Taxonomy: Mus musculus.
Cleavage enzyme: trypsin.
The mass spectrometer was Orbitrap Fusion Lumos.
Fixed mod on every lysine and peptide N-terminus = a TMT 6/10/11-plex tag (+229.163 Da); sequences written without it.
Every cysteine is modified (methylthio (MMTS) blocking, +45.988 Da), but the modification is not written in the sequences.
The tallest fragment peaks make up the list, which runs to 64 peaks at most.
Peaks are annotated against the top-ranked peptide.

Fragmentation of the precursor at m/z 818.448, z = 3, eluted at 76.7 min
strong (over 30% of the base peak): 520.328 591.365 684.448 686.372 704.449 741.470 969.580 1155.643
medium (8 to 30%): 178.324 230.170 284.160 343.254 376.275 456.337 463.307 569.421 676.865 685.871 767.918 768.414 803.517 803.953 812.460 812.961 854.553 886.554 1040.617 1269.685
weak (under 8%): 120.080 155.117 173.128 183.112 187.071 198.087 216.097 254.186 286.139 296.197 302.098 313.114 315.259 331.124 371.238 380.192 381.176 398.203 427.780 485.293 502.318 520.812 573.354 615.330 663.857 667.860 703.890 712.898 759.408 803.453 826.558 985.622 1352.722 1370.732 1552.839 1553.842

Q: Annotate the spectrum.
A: 376.28 [y(1)], 463.31 [y(2)], 520.33 [y(3)], 591.37 [y(4)], 704.45 [y(5)], 803.52 [y(6)], 343.25 [b(1)], 456.34 [b(2)], 569.42 [b(3)], 684.45 [b(4)], 741.47 [b(5)], 854.55 [b(6)], 969.58 [b(7)], 1040.62 [b(8)], 1155.64 [b(9)], 1269.69 [b(10)], 1370.73 [b(11)], 502.32 [y(3)-18], 573.35 [y(4)-18], 886.55 [y(7)-98], 985.62 [y(8)-98], 1352.72 [b(11)-18], 1552.84 [b(13)-98], 315.26 [a(1)], 826.56 [a(6)], 187.07 [internal-DA], 198.09 [internal-NT-18], 216.10 [internal-NT], 286.14 [internal-LDG], 302.10 [internal-DAD], 313.11 [internal-DNT-18], 331.12 [internal-DNT], 230.17 [tag ion], 1553.84 [b(13)-98 M+1]

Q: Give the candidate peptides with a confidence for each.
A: {"IILDGLDADNTVT(ph)VIAGSK": "very strong"}